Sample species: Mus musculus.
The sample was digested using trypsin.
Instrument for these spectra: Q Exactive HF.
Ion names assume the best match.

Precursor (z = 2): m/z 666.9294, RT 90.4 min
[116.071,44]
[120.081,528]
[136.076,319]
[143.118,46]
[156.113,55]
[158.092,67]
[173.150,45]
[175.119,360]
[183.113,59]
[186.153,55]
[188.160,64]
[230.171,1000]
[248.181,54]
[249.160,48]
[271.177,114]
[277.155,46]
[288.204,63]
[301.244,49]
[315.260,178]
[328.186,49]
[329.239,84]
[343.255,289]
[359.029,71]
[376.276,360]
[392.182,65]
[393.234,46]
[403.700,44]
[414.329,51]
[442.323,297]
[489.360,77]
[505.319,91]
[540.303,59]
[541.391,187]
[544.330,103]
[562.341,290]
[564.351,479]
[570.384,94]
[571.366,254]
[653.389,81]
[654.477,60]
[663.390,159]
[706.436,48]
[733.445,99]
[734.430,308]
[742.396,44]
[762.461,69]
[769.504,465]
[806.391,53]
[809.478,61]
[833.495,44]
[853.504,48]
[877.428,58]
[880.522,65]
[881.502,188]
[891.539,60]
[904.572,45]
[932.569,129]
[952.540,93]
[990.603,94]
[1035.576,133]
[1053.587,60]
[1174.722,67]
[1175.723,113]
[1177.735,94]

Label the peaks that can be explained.
175.119 (y(1)+ +R) | 288.204 (y(2)+ +I) | 564.351 (y(4)+ +YI) | 891.539 (y(7)+ +VLD) | 990.603 (y(8)+ +V) | 343.255 (b(1)+ +(+229.16)-L) | 442.323 (b(2)+ +V) | 541.391 (b(3)+ +V) | 654.477 (b(4)+ +L) | 769.504 (b(5)+ +D) | 932.569 (b(6)+ +Y) | 158.092 (y(1)-NH3+) | 271.177 (y(2)-NH3+) | 315.260 (a(1)+) | 414.329 (a(2)+) | 904.572 (a(6)+) | 328.186 (internal VLD) | 392.182 (internal LDY) | 136.076 (imm. Y) | 230.171 (intact tag)

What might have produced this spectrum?
(+229.16)-LVVLDYIIR
Est. probability: 99%
Also possible: none found
Likely co-fragmented peptide: (+229.16)-VIQYFATIAVTGEK(+229.16) (3+), giving 376.276 (y(1)+) | 505.319 (y(2)+) | 562.341 (y(3)+) | 570.384 (b(3)+) | 663.390 (y(4)+) | 733.445 (b(4)+) | 762.461 (y(5)+) | 833.495 (y(6)+)